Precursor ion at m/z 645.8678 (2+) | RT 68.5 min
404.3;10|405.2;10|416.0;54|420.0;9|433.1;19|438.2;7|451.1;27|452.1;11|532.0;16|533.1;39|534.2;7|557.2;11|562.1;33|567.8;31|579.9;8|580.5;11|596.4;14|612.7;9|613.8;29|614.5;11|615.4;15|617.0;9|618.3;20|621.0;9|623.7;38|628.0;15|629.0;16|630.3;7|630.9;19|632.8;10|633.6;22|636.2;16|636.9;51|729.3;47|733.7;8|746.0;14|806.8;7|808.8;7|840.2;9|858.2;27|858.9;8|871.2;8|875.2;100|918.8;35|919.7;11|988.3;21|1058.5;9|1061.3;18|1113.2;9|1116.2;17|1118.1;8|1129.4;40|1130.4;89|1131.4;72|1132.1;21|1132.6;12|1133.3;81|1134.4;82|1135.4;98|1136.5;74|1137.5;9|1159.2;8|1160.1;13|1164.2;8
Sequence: (tmtpro)-QEALEIAGR
Reliability: 98%
Formula: C49[13C]7H96N14[15N]2O18
Theoretical neutral mass: 1289.7264 Da
Bonds covered: 5 of 8
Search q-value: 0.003
Neutral mass: 1289.721 Da
Stretches of unproven order: A3-E5, A7-G8
Identified fragments: 875.2: b5 | 416.0: y4 | 636.9: precursor-H2O 2+ | 729.3: y7 | 562.1: b2 | 858.2: y8 | 988.3: b6 | 433.1: b1 | 1116.2: b8

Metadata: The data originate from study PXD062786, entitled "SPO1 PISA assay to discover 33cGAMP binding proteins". Material from Bacillus phage SPO1 was analysed. Sample conditions: material: phage-infected cell lysate; extract: soluble protein after heat treatment (PISA); multiplexed conditions: buffer control, 3′3′-cGAMP 200 µM, 3′3′-cGG 200 µM; heat gradient 48–58 °C. Proteins were digested with trypsin. These are CID spectra acquired on Orbitrap Eclipse. Fragment m/z values are accurate only to about 0.5.